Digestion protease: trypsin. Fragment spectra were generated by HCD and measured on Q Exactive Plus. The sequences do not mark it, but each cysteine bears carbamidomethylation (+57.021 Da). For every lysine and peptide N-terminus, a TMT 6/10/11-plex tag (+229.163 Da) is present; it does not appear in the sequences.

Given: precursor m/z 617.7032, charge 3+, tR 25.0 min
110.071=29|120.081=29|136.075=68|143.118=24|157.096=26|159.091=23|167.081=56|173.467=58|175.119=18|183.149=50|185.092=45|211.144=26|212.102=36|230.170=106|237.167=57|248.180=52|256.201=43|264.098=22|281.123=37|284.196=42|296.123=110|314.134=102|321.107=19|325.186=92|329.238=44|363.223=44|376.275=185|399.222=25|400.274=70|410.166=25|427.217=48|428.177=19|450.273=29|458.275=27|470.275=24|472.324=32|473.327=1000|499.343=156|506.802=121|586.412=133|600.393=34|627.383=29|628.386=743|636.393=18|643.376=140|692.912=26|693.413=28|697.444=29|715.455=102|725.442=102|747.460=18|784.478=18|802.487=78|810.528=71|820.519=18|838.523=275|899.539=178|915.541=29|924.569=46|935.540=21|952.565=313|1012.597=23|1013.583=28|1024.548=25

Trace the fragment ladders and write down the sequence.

With m/z 617.7032 and charge 3+, the precursor has a neutral mass of 1850.088 Da.

y series, read from the C-terminus, starting from water plus a proton (19.018):
y1 376.275: +357.257 = K(+229.16)
y2 473.327: +97.052 = P
y3 586.412: +113.085 = L/I
y4 715.455: +129.043 = E
y5 802.487: +87.032 = S
y6 899.539: +97.052 = P
y7 1013.583: +114.044 = N
Last y ion to MH+: 837.51 = a gap, left open

Reading the b ions from the N-terminus, with a proton (1.007) as the start:
b1 329.238: +328.231 = V with the terminal +229.16
b2 400.274: +71.036 = A
b3 499.343: +99.069 = V
b4 628.386: +129.043 = E
b5 725.442: +97.056 = P
b6 838.523: +113.081 = L/I
b7 952.565: +114.042 = N

It matches VAVEPINPSELPK, which is 1850.092 Da by calculation. The mass differences alone cannot distinguish L from I.

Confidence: confident
Ion assignments:
  157.096 int. PS-CO
  167.081 int. PS-H2O
  183.149 int. PI-CO
  185.092 int. PS
  211.144 int. PI
  212.102 int. NP
  230.170 intact tag
  237.167 y(2)++
  296.123 int. PSE-H2O
  314.134 int. PSE
  325.186 int. PIN
  329.238 b(1)
  376.275 y(1)
  400.274 b(2)
  427.217 int. PSEL
  428.177 int. NPSE
  450.273 y(6)++
  473.327 y(2)
  499.343 b(3)
  586.412 y(3)
  600.393 a(4)
  628.386 b(4)
  697.444 y(4)-H2O
  715.455 y(4)
  725.442 b(5)
  784.478 y(5)-H2O
  802.487 y(5)
  810.528 a(6)
  820.519 b(6)-H2O
  838.523 b(6)
  899.539 y(6)
  924.569 a(7)
  935.540 b(7)-NH3
  952.565 b(7)
  1013.583 y(7)